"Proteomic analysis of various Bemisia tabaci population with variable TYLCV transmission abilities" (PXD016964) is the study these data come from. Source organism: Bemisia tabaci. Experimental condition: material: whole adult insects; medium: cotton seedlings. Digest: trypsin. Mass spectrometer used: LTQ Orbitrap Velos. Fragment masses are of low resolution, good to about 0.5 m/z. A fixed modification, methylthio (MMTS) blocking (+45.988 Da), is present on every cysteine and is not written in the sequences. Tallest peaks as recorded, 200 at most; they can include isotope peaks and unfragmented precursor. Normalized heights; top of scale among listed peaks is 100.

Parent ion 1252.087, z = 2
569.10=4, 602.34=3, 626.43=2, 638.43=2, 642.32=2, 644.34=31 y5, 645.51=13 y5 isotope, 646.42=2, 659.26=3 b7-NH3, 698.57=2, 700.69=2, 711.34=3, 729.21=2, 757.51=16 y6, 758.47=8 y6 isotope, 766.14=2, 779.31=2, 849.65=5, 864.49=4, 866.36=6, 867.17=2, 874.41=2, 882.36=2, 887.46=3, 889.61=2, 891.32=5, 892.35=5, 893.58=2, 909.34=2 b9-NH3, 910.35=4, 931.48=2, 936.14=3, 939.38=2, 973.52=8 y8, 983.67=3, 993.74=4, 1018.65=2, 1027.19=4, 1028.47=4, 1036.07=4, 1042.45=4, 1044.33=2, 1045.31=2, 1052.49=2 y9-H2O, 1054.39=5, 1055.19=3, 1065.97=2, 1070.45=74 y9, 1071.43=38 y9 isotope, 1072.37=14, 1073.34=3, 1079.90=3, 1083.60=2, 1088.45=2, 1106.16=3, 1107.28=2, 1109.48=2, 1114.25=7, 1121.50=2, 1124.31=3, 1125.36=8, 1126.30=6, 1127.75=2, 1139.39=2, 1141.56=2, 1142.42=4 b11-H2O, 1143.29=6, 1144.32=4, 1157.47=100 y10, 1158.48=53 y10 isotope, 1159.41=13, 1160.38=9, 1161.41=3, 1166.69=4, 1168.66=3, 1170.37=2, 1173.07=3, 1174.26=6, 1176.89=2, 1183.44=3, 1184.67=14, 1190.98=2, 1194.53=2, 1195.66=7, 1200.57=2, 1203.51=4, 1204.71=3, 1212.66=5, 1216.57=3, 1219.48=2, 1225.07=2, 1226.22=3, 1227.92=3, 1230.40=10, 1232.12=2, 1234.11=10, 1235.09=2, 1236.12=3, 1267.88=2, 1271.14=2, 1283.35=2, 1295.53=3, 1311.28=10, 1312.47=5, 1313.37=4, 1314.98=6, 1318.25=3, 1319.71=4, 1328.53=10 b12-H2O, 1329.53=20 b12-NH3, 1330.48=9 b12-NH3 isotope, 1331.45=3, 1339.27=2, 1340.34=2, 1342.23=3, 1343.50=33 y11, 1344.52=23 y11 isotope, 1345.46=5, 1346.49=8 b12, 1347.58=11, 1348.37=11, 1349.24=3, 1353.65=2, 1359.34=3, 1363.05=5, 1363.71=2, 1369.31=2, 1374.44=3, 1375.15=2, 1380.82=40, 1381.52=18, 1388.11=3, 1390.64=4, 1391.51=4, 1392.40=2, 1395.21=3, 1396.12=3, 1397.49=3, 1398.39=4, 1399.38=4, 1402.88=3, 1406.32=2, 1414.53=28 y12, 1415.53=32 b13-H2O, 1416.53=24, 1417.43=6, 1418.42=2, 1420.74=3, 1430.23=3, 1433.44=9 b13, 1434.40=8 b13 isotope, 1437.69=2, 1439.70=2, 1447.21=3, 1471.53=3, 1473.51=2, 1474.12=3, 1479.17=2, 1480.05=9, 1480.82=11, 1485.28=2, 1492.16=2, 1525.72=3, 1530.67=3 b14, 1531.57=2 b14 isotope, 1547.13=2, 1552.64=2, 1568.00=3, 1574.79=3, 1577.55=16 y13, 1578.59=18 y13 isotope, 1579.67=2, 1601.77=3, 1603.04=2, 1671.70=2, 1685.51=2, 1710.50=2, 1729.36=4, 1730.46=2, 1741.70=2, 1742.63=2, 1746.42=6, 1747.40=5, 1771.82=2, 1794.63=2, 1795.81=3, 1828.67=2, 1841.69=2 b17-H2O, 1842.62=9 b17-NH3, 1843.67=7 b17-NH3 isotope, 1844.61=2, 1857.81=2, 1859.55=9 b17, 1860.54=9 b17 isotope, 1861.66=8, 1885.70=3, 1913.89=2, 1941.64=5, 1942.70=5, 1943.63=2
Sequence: LYGNNGGSYYAWSPSELPMLQR
Reliability: confident
Formula: C113H163N29O34S
Explained intensity: 47%
Bonds covered: 8 of 21
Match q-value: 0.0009
Order not shown by the fragments: L1-Y9, S15-E16, P18-R22